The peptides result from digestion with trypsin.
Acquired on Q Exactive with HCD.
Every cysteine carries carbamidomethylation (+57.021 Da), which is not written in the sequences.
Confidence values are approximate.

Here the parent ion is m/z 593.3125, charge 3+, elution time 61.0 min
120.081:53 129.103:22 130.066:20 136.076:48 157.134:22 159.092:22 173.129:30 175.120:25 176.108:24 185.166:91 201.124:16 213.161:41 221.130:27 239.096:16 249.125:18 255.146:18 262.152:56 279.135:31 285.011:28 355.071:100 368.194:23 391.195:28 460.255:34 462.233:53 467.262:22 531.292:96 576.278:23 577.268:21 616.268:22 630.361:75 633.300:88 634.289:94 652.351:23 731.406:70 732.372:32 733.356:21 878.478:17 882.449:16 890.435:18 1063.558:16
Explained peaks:
m/z 175.120: y(1) +R
m/z 460.255: y(4) +STP
m/z 531.292: y(5) +A
m/z 630.361: y(6) +V
m/z 731.406: y(7) +T
m/z 878.478: y(8) +F
m/z 1063.558: y(10) +AN
m/z 249.125: b(2) +FT
m/z 255.146: y(2)-17
m/z 882.449: b(10)-18
m/z 221.130: a(2)
m/z 368.194: internal PAGAA
m/z 467.262: internal PAGAAV
m/z 120.081: imm F
Possible sequences: {"FTPAGAAVANFTVASTPR": "90%"}
Modifications: none; Formula: C80H124N22O24; Theoretical neutral mass: 1776.9159 Da; Mass error: -0.1 ppm; Bond coverage: 8 of 17; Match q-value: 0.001; Observed mass: 1776.916 Da; Residues the ladder does not order: F1-T2, P3-V8, A9-N10, S15-P17